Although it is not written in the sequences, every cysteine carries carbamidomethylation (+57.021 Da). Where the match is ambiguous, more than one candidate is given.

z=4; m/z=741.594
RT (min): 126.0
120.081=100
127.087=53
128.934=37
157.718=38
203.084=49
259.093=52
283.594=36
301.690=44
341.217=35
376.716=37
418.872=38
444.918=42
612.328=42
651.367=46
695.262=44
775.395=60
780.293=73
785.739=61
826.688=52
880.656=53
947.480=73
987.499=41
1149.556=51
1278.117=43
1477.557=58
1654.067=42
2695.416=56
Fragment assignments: [(775.395, "y7"), (947.480, "y9 +TA"), (1149.556, "y11 +MA"), (203.084, "b2 +AM"), (341.217, "int(LVQ)"), (120.081, "Imm-F")]
Shortlist:
  AMEEFFSDSGELVQIMMATANENLSAK	60%

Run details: The digest was prepared with trypsin. MS instrument: Orbitrap Exploris 480 | fragmentation: HCD.